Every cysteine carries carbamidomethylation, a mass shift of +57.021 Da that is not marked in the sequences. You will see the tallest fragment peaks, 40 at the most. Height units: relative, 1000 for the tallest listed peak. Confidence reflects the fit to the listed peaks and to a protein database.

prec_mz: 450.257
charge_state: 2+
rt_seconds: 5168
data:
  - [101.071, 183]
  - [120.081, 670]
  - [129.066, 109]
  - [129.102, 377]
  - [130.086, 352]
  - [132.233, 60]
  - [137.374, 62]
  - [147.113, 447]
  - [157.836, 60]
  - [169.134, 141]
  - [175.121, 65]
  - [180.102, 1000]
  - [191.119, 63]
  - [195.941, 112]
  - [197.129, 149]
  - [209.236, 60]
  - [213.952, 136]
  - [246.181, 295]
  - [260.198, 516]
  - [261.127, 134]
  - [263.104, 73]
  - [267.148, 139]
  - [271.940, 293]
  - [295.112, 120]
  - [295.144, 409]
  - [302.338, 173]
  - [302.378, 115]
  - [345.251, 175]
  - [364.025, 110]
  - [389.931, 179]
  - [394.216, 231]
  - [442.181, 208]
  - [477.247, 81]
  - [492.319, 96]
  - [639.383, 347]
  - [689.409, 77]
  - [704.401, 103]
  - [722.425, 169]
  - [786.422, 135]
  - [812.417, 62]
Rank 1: LM[Oxidation]FFVVK [near certain]
PTMs: oxidation on M2; Chemical formula: C45H70N8O9S; Calculated mass: 898.4986 Da; Species: Saccharomyces cerevisiae
Fragment ions:
mz,ion
120.081,F immonium
147.113,y1
129.102,y1-H2O
130.086,y1-NH3
639.383,y5
246.181,y2
442.181,internal-M[Oxidation]FF
345.251,y3
722.425,y6-CH4SO
197.129,b2-CH4SO
786.422,y6
261.127,b2
492.319,y4

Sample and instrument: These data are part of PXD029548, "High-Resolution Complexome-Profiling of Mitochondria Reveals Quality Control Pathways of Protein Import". The sample analysed here came from Saccharomyces cerevisiae. Conditions of this sample: material: isolated mitochondria; extract: digitonin-solubilised protein complexes, blue native gel slice; fraction: gel slice 113. Cleavage enzyme: trypsin. The data come from Orbitrap Exploris 480.